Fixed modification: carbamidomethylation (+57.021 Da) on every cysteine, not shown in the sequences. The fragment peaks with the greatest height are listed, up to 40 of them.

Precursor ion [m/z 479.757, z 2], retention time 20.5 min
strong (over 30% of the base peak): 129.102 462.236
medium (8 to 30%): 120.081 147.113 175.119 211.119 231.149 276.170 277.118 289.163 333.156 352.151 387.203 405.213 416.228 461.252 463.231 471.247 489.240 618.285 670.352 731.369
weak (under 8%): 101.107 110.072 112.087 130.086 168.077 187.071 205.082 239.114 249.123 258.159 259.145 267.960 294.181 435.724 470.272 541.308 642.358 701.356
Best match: ARIEAENR
Probability: 99%
Theoretical neutral mass: 957.4992 Da
From protein: Plectin (Plec, Q9QXS1)
Location: 2390-2397
Neutral mass: 957.499 Da
Peak identities: 112.087 immonium R-NH3 | 175.119 y1 | 211.119 b2-NH3 | 289.163 y2 | 435.724 y7-NH3^2 | 470.272 b4 | 471.247 prec-NH3^2 | 489.240 y4 | 541.308 b5 | 618.285 y5 | 642.358 a6 | 670.352 b6 | 731.369 y6

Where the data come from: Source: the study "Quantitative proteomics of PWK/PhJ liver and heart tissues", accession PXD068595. The sample analysed here came from Mus musculus. Peptides were produced with trypsin as the protease. Which instrument and fragmentation? Orbitrap Exploris 480 and HCD.